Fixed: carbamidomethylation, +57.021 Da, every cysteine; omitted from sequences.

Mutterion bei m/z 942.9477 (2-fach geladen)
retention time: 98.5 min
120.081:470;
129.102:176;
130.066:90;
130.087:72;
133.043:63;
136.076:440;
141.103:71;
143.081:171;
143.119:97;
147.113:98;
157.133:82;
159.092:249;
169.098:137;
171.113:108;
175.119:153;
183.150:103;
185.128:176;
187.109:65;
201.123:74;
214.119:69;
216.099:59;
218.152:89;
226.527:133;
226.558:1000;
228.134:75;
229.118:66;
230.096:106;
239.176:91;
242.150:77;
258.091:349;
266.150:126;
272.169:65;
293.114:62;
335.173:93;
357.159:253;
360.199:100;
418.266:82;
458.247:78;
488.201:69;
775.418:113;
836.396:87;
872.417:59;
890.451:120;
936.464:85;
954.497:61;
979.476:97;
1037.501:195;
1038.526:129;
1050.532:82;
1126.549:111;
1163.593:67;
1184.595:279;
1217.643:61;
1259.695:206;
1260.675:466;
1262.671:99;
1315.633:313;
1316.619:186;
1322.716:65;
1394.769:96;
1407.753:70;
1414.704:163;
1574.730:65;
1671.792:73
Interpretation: AAAPCVMFFDELDSIAK
Match confidence: 99%
Other candidates: none
PTMs: only the fixed ones | Elemental formula: C84H129N19O26S2 | Theoretical neutral mass: 1883.8798 Da | Cleavages seen: 12 of 16 | Order not fixed by the main ion series: E11-D13, S14-I15
Fragment matches: imm. F 120.081; y1-18 129.102; y1-17 130.087; imm. C(cam) 133.043; b2 143.081; y1 147.113; y2-17 201.123; b3 214.119; y2 218.152; internal PCV 357.159; y4 418.266; internal PCVM 488.201; y7 775.418; y14^2 836.396; y8 890.451; y9 1037.501; y10 1184.595; y11 1315.633; y12 1414.704; y13 1574.730; y14 1671.792

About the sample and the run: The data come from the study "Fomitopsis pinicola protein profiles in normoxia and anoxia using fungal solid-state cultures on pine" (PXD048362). Organism of origin: Fomitopsis pinicola. Digestion protease: trypsin. Analysis was carried out on Orbitrap Exploris 480.